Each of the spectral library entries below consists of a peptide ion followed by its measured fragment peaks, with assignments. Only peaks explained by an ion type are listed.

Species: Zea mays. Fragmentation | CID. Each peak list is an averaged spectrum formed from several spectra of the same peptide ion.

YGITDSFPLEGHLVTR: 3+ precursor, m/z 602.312
221.085(6) "b2"
286.099(16) "internal TDS-18"
304.105(11) "internal TDS"
334.175(7) "b3"
358.204(7) "y3-17"
375.233(12) "y3"
435.220(13) "b4"
488.312(12) "y4"
511.286(72) "y9^2+"
584.818(35) "y10^2+"
625.371(11) "y5"
628.333(18) "y11^2+"
682.391(52) "y6"
685.849(25) "y12^2+"
727.369(10) "y13-18^2+"
736.371(46) "y13^2+"
792.915(9) "y14^2+"
811.430(38) "y7"
812.421(19) "y15-18^2+"
821.419(19) "y15^2+"
924.513(26) "y8"
1003.557(7) "y9-18"
1021.567(100) "y9"
Confidence: 99%

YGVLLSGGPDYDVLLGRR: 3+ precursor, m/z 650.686
213.157(3) "internal VL"
221.091(21) "b2"
270.107(4) "internal GPD"
270.185(6) "internal GVL"
314.206(13) "internal LLS"
320.159(42) "b3"
357.241(6) "y6^2+"
405.248(15) "a4"
433.245(30) "b4"
496.287(22) "y8^2+"
518.334(7) "a5"
544.296(5) "y15^3+"
546.328(13) "b5"
593.809(4) "y10-17^2+"
596.329(3) "y17^3+"
602.325(4) "y10^2+"
602.826(5) "y10^2+ isotope"
630.836(7) "y11^2+"
631.338(7) "y11^2+ isotope"
633.356(4) "b6"
645.019(8) "parent-17^3+"
659.349(42) "y12^2+"
702.864(100) "y13^2+"
713.473(3) "y6"
759.408(60) "y14^2+"
815.948(42) "y15^2+"
893.994(10) "y17^2+"
959.467(3) "b10"
Confidence: 99%

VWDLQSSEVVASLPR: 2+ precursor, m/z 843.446
258.154(14) "a2"
272.167(15) "y2"
286.150(20) "b2"
302.108(16) "internal WD"
385.250(16) "y3"
401.175(92) "b3"
472.280(26) "y4"
514.258(30) "b4"
543.246(14) "internal WDLQ"
543.316(56) "y5"
642.315(34) "b5"
642.384(46) "y6"
729.349(17) "b6"
741.452(31) "y7"
793.901(13) "y14^2+"
834.428(15) "parent-18^2+"
870.494(28) "y8"
945.425(12) "b8"
957.523(54) "y9"
1044.484(12) "b9"
1044.556(100) "y10"
1172.611(47) "y11"
1285.692(12) "y12"
1400.724(16) "y13"
1401.724(16) "y13 isotope"
Confidence: 99%

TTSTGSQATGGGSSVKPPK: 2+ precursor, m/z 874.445
272.114(17) "b3-18"
341.210(99) "y3"
373.167(21) "b4-18"
469.311(48) "y4"
535.238(21) "b6"
568.387(28) "y5"
598.809(20) "y13-17^2+"
663.301(12) "b7"
679.360(27) "y15^2+"
716.309(7) "b8-18"
734.335(27) "b8"
752.848(19) "b17^2+"
773.394(43) "y17^2+"
799.450(50) "y8"
814.896(8) "y18-18^2+"
818.366(14) "b9-17"
823.908(34) "y18^2+"
835.367(62) "b9"
856.483(23) "y9"
865.424(54) "parent-18^2+"
865.926(100) "parent-17^2+"
892.399(30) "b10"
913.509(40) "y10"
931.396(12) "b11-18"
1014.548(25) "y11"
1085.579(47) "y12"
1093.470(9) "b13"
1213.628(12) "y13"
1261.562(10) "b15-18"
1300.663(12) "y14"
1357.708(25) "y15"
1407.654(7) "b16"
Confidence: 99%